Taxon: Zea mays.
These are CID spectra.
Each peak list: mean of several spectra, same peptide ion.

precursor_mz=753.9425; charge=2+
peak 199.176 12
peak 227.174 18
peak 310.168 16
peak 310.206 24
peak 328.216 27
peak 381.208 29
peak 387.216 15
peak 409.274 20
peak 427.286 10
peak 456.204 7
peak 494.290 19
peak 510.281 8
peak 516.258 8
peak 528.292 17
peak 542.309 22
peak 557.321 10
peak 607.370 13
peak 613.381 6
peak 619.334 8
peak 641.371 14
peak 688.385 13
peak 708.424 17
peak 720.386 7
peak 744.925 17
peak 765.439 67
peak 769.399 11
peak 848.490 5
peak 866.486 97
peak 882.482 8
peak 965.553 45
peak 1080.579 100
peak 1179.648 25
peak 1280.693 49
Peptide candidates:
#1 LITVDVTGTLIAYK (near certain)
PTMs: none | Formula: C70H119N15O21 | Calculated mass: 1505.8705 Da | Share of listed intensity explained: 87% | Backbone bonds with an ion: 11 of 13 | Order not fixed by the main ion series: Y13-K14
Peaks accounted for: y2 at 310.168 | y3 at 381.208 | y4 at 494.290 | y5 at 607.370 | y6 at 708.424 | y7 at 765.439 | y8 at 866.486 | y9 at 965.553 | y10 at 1080.579 | y11 at 1179.648 | y12 at 1280.693 | b2 at 227.174 | b3 at 328.216 | b4 at 427.286 | b5 at 542.309 | b6 at 641.371 | y13-H2O++ at 688.385 | b3-H2O at 310.206 | b4-H2O at 409.274 | b9-H2O at 882.482 | a2 at 199.176 | a6 at 613.381 | p-H2O++ at 744.925